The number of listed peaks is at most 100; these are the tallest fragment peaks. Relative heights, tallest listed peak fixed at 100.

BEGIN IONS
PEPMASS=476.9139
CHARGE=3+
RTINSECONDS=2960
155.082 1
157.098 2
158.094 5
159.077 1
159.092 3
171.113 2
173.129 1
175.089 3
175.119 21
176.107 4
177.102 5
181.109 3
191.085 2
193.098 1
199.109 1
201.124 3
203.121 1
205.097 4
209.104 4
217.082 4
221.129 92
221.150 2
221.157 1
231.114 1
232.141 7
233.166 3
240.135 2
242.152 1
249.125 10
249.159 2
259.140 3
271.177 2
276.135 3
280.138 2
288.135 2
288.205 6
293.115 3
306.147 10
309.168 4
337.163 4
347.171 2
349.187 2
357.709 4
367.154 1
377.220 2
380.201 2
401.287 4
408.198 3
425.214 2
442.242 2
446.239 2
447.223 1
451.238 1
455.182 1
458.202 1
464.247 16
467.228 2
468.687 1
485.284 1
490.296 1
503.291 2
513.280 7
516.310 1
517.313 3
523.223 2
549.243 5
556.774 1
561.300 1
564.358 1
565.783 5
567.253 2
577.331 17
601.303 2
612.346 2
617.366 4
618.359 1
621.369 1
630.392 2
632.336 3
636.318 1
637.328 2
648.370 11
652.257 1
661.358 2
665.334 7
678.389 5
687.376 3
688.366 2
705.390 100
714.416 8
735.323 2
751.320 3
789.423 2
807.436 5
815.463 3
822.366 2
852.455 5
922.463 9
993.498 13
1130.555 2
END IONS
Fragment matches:
ion	m/z
b2	157.10
y1-NH3	158.09
y1	175.12
y2-NH3	271.18
y2	288.21
y3	401.29
y10-H2O^2+	556.77
y4	564.36
y10^2+	565.78
y11^2+	601.30
y5	621.37
y6-NH3	661.36
y13^2+	665.33
y6	678.39
y7-H2O	789.42
y7	807.44
y8	922.46
y9	993.50
y10	1130.56
Likeliest peptide: VGAAHADEGGYILR
Confidence: confident
Formula: C62H97N19O20
Bonds covered: 13 of 13
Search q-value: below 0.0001
From protein: Carboxylic ester hydrolase (A0A8R2AXK6)
Residues: 434-447
Species: Bombyx mori
Measured neutral mass: 1427.720 Da
Looks chimeric with: TFGALSTTR, charge 2, m/z 477.25; its peaks: b2 249.13, b3 306.15, y4 464.25, y5 577.33, y6 648.37, y7 705.39, y8 852.46

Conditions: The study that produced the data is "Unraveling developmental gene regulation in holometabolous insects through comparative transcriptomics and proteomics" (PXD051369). The sample was prepared from Bombyx mori. Conditions of this sample: material: whole animal; time: pupa, day 3 post-pupation; stage: pupa. Digestion: trypsin. Acquisition details: instrument Orbitrap Exploris 480, fragmentation HCD.